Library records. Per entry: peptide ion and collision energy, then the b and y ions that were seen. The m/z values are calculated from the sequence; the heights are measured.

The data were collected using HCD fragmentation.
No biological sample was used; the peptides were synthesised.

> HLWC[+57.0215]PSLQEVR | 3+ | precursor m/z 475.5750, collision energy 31
175.119	22	y1+
251.150	35	b2+
266.148	3	y4++
274.187	37	y2+
299.134	7	b4++
391.176	8	b6++
403.230	29	y3+
414.732	12	y7++
437.230	17	b3+
531.289	100	y4+
597.260	74	b4+
644.373	61	y5+
731.405	23	y6+
781.345	9	b6+
828.457	25	y7+

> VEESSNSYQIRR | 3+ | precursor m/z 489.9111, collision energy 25
229.118	19	b2+
358.161	1	b3+
468.754	2	y7++
512.270	5	y8++
555.786	23	y9++
620.307	100	y10++
684.829	44	y11++

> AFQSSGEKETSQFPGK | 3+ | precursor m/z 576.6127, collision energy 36
147.113	12	y1+
204.134	20	y2+
219.113	14	b2+
301.187	100	y3+
347.171	3	b3+
448.255	16	y4+
511.269	4	y9++
576.314	3	y5+
604.301	5	y11++
647.817	8	y12++
663.346	9	y6+
691.333	16	y13++
755.363	4	y14++
764.394	12	y7+
893.436	12	y8+
1021.531	6	y9+
1207.595	2	y11+
1294.627	2	y12+

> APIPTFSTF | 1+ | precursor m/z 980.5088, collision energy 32
166.086	4	y1+
169.097	27	b2+
267.134	17	y2+
282.181	14	b3+
354.166	6	y3+
379.234	6	b4+
480.282	4	b5+
501.234	10	y4+
602.282	4	y5+
627.350	6	b6+
699.335	100	y6+
714.382	2	b7+
812.419	6	y7+
815.430	2	b8+
909.472	1	y8+

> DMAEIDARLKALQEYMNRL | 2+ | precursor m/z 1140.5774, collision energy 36
247.075	9	b2+
318.112	9	b3+
447.154	11	b4+
533.286	4	y4+
696.350	11	y5+
767.930	4	y12++
803.448	100	y13++
825.392	2	y6+
860.962	7	y14++
874.438	2	b15++
902.404	4	b8+
917.504	9	y15++
953.451	4	y7+
1017.544	4	y17++
1066.535	7	y8+
1075.030	11	b18++
1083.064	38	y18++
1137.572	7	y9+
1143.583	2	b10+
1265.667	4	y10+
1378.751	4	y11+

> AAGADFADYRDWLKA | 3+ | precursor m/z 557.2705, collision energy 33
136.074	2	imm(Y)
143.081	81	b2+
200.103	39	b3+
218.150	79	y2+
271.140	5	b4+
331.234	9	y3+
386.167	2	b5+
476.256	24	y7++
517.313	10	y4+
533.769	5	y8++
569.288	15	y9++
642.822	38	y10++
700.336	41	y11++
735.854	16	y12++
764.365	100	y13++
788.441	3	y6+
799.884	14	y14++
951.505	17	y7+
1066.532	14	y8+
1137.569	15	y9+
1399.664	2	y11+

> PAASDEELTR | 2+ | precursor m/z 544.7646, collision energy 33
169.097	62	b2+
175.119	7	y1+
240.134	23	b3+
276.167	4	y2+
327.166	4	b4+
389.251	6	y3+
442.193	5	b5+
518.293	8	y4+
647.336	21	y5+
762.363	18	y6+
849.395	47	y7+
920.432	100	y8+
991.469	73	y9+

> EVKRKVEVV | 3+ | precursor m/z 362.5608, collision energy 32
118.086	100	y1+
217.155	7	y2+
229.118	13	b2+
257.161	1	b4++
287.184	7	y5++
321.208	8	b5++
370.742	24	b6++
429.282	2	y7++
435.264	16	b7++
445.266	3	y4+
478.816	2	y8++
484.798	13	b8++
513.314	12	b4+
641.409	26	b5+
740.478	34	b6+
869.520	12	b7+

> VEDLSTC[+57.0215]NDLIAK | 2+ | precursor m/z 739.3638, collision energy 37
147.113	21	y1+
218.150	34	y2+
229.118	73	b2+
331.234	18	y3+
344.145	100	b3+
444.318	16	y4+
457.229	3	b4+
544.261	2	b5+
559.345	9	y5+
673.388	9	y6+
805.340	2	b7+
833.419	17	y7+
919.383	3	b8+
934.466	19	y8+
1021.498	32	y9+
1134.582	7	y10+
1249.609	11	y11+
1378.652	2	y12+

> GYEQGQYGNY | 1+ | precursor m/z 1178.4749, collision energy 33
221.092	39	b2+
350.135	77	b3+
353.146	19	y3+
478.193	100	b4+
516.209	37	y4+
535.215	63	b5+
663.273	73	b6+
826.337	35	b7+
883.358	17	b8+
997.401	17	b9+

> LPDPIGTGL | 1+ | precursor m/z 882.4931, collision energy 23
211.144	4	b2+
326.171	8	b3+
423.224	10	b4+
536.308	58	b5+
557.329	100	y6+
593.329	26	b6+
672.356	21	y7+
694.377	50	b7+
751.398	20	b8+
769.409	32	y8+